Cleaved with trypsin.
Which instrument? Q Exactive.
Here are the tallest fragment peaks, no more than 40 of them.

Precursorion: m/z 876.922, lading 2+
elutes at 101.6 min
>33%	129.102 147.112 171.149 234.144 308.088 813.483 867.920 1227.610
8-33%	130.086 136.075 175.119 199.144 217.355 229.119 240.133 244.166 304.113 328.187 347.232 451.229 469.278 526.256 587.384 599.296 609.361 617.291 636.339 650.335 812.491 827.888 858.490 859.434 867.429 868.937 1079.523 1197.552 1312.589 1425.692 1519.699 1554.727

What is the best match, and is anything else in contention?
1) VVEIDSGRQQDYESK [confident]

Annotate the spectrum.
- 129.102: y1-H2O
- 130.086: y1-NH3
- 136.075: imm. Y
- 147.112: y1
- 171.149: a2
- 199.144: b2
- 234.144: y2
- 328.187: b3
- 526.256: y4
- 867.920: prec-H2O(2+)
- 1197.552: y10
- 1227.610: b11
- 1312.589: y11
- 1519.699: b13
- 1554.727: y13

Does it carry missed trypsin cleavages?
1, namely after R8.

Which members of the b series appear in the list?
b2, b3, b11 and b13.